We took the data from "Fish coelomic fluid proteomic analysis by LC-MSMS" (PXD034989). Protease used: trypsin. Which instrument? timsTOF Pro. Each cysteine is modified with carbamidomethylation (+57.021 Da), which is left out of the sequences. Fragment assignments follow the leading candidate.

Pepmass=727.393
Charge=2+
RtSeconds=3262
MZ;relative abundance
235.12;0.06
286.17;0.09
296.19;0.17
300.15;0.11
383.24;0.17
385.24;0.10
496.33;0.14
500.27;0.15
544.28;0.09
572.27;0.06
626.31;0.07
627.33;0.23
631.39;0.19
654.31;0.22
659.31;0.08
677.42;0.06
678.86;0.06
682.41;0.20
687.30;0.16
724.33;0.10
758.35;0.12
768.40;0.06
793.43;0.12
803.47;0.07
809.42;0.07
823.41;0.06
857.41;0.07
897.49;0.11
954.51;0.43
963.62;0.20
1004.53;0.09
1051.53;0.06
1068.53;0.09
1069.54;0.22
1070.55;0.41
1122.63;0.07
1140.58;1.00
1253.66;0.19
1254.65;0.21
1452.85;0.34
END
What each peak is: [(296.19, "b_3-H2O"), (300.15, "int(LAD)"), (383.24, "y_3"), (385.24, "b_4"), (496.33, "y_4"), (500.27, "b_5"), (626.31, "b_7-H2O"), (627.33, "y_11²⁺"), (682.41, "y_5"), (793.43, "y_6-NH3"), (897.49, "y_7"), (954.51, "y_8"), (1051.53, "y_9-H2O"), (1069.54, "y_9"), (1140.58, "y_10"), (1253.66, "y_11"), (1254.65, "y_11 13C")]
Best candidate: VTLADGSQWLVHK
Estimated confidence: near certain, 99%
PTMs: none | Chemical formula: C66H104N18O19 | Calculated mass: 1452.7725 Da | Backbone bonds with an ion: 8 of 12 | Order not fixed by the main ion series: V1-T2, S7-Q8, V11-K13